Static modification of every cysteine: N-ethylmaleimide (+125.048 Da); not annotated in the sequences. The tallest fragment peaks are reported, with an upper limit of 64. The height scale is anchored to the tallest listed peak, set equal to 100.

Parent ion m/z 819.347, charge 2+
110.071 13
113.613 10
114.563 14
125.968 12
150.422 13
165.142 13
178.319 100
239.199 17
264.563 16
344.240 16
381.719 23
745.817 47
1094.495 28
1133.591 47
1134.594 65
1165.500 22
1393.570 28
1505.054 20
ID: FPCATGEGGSSDAWK (confidence 0.90)
Calculated mass: 1636.6828 Da
Bonds covered: 4 of 14
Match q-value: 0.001
Measured neutral mass: 1636.679 Da
Stretches of unproven order: T5-K15
Matched peaks:
* 745.817 = y14^2
* 1094.495 = y11
* 1165.500 = y12
* 1393.570 = y13

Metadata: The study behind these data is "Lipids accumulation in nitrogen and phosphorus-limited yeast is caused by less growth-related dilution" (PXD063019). Species in the dataset: Yarrowia lipolytica and Rhodotorula toruloides. The sample: strain: IFO0880; material: cells; method: label-free data-dependent acquisition, Orbitrap Fusion Lumos. Digestion protease: trypsin. The spectra were recorded with HCD fragmentation.